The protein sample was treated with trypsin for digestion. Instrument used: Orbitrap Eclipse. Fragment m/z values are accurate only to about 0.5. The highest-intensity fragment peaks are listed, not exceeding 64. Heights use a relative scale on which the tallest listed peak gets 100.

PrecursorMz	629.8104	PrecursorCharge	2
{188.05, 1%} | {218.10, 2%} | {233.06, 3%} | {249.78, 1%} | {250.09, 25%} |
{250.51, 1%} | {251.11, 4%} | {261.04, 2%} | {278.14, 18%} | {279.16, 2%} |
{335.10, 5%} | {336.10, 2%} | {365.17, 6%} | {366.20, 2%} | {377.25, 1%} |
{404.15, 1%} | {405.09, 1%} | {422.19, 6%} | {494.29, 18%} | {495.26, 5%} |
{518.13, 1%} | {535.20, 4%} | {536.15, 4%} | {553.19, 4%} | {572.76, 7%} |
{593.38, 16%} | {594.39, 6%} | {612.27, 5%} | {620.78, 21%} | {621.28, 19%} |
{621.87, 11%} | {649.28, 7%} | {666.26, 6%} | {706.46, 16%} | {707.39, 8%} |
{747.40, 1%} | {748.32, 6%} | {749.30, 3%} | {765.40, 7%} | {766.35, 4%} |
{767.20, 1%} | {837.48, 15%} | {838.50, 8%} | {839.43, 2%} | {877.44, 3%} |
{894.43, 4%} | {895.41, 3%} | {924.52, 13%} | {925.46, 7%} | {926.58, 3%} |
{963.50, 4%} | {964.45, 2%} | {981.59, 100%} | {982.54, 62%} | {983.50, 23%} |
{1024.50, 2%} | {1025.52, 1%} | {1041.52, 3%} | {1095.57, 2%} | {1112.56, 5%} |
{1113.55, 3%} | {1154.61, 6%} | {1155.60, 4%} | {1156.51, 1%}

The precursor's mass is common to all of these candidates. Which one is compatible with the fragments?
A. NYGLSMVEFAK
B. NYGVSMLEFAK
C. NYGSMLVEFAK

The answer is C, NYGSMLVEFAK. The b and y ion matches total 15 for A, 12 for B and 18 for C.

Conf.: near certain
Marked peaks:
mz,ion
250.09,a(2)
278.14,b(2)
335.10,b(3)
365.17,y(3)
366.20,y(3) M+1
404.15,b(4)-H2O
422.19,b(4)
494.29,y(4)
495.26,y(4) M+1
535.20,b(5)-H2O
553.19,b(5)
572.76,y(10)(2+)
593.38,y(5)
594.39,y(5) M+1
620.78,precursor-H2O(2+)
649.28,b(6)-NH3
666.26,b(6)
706.46,y(6)
707.39,y(6) M+1
747.40,b(7)-H2O
748.32,b(7)-NH3
749.30,b(7)-NH3 M+1
765.40,b(7)
766.35,b(7) M+1
837.48,y(7)
838.50,y(7) M+1
877.44,b(8)-NH3
894.43,b(8)
895.41,b(8) M+1
924.52,y(8)
925.46,y(8) M+1
963.50,y(9)-H2O
981.59,y(9)
982.54,y(9) M+1
1041.52,b(9)
1112.56,b(10)
1113.55,b(10) M+1